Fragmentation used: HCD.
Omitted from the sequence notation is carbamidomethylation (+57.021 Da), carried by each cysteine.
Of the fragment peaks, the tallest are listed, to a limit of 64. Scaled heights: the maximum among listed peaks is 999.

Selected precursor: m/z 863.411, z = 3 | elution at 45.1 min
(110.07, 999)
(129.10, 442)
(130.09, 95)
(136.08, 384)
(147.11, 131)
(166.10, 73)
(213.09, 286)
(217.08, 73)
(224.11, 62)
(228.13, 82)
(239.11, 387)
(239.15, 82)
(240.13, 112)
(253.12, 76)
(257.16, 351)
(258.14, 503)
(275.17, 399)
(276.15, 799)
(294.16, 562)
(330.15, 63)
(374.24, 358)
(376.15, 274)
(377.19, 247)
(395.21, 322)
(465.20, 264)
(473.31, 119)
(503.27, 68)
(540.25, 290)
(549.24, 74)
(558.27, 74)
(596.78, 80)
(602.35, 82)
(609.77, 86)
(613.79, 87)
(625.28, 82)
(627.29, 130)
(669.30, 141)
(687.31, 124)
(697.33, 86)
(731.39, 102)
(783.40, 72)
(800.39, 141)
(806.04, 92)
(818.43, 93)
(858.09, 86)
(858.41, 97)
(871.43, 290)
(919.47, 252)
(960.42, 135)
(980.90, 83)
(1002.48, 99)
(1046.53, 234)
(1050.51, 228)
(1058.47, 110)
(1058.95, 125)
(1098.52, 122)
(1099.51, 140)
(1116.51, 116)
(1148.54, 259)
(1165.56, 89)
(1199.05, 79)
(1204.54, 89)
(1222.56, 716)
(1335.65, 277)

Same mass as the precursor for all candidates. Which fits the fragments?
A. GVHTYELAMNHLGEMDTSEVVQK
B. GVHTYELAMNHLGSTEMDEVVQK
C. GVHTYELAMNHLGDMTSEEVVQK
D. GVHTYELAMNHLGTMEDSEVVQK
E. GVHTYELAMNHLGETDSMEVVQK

Choice C (GVHTYELAMNHLGDMTSEEVVQK). The b and y ion matches total 18 for A, 18 for B, 22 for C, 18 for D and 18 for E.

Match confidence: secure
Fragment ions: y1+ (147.11), y2+ (275.17), y3+ (374.24), y4+ (473.31), y5+ (602.35), y6+ (731.39), y7+ (818.43), y8+ (919.47), y9+ (1050.51), y10+ (1165.56), y11+ (1222.56), y12+ (1335.65), b3+ (294.16), b4+ (395.21), b5+ (558.27), b6+ (687.31), b7+ (800.39), b8+ (871.43), b9+ (1002.48), b10+ (1116.51), b11++ (627.29), b19++ (1058.47), y1-NH3+ (130.09), y2-H2O+ (257.16), y2-NH3+ (258.14), y11-H2O+ (1204.54), b3-H2O+ (276.15), b4-H2O+ (377.19), b5-H2O+ (540.25), b6-H2O+ (669.30), b10-H2O+ (1098.52), b10-NH3+ (1099.51), b21-H2O++ (1148.54), a2+ (129.10), int SE (217.08), int VQ (228.13), int HT (239.11), Imm-H (110.07), Imm-Y (136.08)